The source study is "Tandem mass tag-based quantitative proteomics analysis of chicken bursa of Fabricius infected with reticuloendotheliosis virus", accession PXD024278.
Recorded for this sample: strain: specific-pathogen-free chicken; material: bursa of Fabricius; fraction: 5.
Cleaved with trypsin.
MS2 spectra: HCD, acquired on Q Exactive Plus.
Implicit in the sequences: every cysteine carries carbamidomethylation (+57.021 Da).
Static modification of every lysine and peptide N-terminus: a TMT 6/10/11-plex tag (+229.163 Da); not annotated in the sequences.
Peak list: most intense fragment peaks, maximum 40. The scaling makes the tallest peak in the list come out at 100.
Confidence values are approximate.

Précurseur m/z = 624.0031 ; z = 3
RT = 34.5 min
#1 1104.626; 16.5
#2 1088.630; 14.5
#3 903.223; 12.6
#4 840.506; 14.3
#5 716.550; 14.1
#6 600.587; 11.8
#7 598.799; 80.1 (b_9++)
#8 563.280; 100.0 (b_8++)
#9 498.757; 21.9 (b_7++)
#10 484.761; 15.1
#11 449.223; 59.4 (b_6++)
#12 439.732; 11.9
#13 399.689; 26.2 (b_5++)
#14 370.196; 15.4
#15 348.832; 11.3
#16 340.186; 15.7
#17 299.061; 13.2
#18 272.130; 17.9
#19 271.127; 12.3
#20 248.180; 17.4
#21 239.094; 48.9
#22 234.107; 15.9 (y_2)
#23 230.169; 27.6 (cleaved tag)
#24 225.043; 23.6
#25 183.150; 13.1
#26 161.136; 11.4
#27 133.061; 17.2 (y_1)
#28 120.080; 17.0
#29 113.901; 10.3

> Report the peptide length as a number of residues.
It has 15 residues.

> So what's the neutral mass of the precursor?
1868.987 Da; that is (m/z − 1.00728) times 3.

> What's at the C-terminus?
Asparagine, symbol N.

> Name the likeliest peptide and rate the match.
EHMGNVVEALITLTN (99%)